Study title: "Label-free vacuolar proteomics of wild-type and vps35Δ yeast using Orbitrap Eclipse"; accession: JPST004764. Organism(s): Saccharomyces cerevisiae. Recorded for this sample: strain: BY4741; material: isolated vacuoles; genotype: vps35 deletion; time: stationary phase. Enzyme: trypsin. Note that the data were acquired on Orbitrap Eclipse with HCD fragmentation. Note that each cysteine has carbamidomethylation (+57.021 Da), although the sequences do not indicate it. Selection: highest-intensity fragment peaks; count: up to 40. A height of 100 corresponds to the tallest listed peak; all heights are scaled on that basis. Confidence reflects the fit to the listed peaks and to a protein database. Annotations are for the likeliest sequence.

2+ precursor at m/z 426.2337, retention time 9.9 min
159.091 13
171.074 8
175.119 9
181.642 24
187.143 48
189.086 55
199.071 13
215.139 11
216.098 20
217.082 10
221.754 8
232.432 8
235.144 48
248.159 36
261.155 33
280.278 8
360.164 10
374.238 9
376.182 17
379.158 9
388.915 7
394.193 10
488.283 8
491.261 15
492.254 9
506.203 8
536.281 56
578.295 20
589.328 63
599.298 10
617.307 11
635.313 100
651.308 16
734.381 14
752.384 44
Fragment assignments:
ion	m/z
y2 +NK	261.155
y3 +I	374.238
y4 +N	488.283
y5 +T	589.328
y6 +Y	752.384
y6-H2O	734.381
a2	235.144
int. YTN	379.158
Ranked matches:
* VYTNINK, 99%
Modified residues: none | Formula: C38H62N10O12 | Error: -2.4 ppm | Backbone bonds with an ion: 5 of 6 | Observed mass: 850.453 Da | Order not shown by the fragments: N6-K7